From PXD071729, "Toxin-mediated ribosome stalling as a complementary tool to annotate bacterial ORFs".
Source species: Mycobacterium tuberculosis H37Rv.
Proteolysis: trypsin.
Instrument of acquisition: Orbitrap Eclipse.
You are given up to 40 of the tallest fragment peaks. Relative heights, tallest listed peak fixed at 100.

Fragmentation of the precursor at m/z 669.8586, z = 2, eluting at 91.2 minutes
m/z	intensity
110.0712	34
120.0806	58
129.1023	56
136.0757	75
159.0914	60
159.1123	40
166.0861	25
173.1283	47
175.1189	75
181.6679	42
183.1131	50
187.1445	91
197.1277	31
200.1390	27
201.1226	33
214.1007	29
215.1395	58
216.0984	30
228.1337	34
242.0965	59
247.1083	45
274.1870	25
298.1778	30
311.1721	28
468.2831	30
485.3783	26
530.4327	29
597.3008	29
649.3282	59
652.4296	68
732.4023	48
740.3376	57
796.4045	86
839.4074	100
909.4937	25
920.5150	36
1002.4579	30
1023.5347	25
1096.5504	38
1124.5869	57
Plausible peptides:
  ITTNLFLDM(ox)VR (high, 99%)
Monoisotopic mass: 1337.7013 Da; Explained intensity: 37%; Backbone bonds with an ion: 7 of 10; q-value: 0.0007; Protein match: ECF RNA polymerase sigma factor SigE (sigE, P9WGG7); Location: 139-149; Stretches of unproven order: I1-T2, L7-M9
Fragment annotation: y1 (175.1189); y2 (274.1870); y5 (649.3282); y6 (796.4045); y7 (909.4937); y8 (1023.5347); y9 (1124.5869); b2 (215.1395); y6-CH4SO (732.4023); b2-H2O (197.1277); b3-H2O (298.1778); a2 (187.1445); Imm-F (120.0806)